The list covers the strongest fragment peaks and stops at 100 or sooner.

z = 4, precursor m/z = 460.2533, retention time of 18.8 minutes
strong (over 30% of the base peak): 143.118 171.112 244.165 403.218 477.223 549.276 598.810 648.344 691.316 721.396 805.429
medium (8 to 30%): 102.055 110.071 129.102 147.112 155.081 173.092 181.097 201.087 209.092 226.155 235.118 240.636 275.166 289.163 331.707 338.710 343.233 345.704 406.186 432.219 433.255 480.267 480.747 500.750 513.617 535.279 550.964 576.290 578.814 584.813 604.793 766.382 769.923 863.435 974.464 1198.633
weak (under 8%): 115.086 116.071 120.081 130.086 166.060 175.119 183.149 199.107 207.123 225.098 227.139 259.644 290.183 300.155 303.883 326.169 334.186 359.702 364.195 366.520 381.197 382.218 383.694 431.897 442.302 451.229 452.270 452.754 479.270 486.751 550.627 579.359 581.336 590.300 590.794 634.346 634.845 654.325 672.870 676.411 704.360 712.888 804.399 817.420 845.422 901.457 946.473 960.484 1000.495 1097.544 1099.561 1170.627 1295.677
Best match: VAEPPQRPASEPHVVPK
Est. probability: 0.99
Formula: C82H132N24O24 | Theoretical neutral mass: 1836.9846 Da | Precursor mass error: -0.3 ppm | Intensity explained: 36% | Bonds covered: 10 of 16 | Protein match: Titin (TTN, Q8WZ42) | Protein positions: 746-762 | Organism: Homo sapiens | Order not fixed by the main ion series: V1-A2, Q6-E11
Peak identities: 102.055 [immonium E]; 110.071 [immonium H]; 129.102 [y(1)-H2O]; 130.086 [y(1)-NH3]; 143.118 [a(2)]; 147.112 [y(1)]; 171.112 [b(2)]; 226.155 [y(2)-H2O]; 227.139 [y(2)-NH3]; 244.165 [y(2)]; 290.183 [y(5)²⁺]; 300.155 [b(3)]; 334.186 [int. PHV]; 338.710 [y(6)²⁺]; 343.233 [y(3)]; 381.197 [b(7)-NH3²⁺]; 382.218 [int. PQR]; 433.255 [int. PHVV]; 442.302 [y(4)]; 479.270 [int. PPQR]; 513.617 [y(14)³⁺]; 579.359 [y(5)]; 672.870 [y(12)²⁺]; 676.411 [y(6)]; 712.888 [y(13)-NH3²⁺]; 721.396 [y(13)²⁺]; 769.923 [y(14)²⁺]

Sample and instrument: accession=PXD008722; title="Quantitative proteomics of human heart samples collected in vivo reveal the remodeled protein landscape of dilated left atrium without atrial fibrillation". Species sampled: Homo sapiens. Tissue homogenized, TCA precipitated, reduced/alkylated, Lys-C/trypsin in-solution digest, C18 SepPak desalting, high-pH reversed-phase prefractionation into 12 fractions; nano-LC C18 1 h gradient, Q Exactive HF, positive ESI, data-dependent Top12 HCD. The sample: material: right atrium biopsy; clinical group: mitral valve regurgitation; fraction: 12. The sample was digested using trypsin. Fragmentation method: HCD.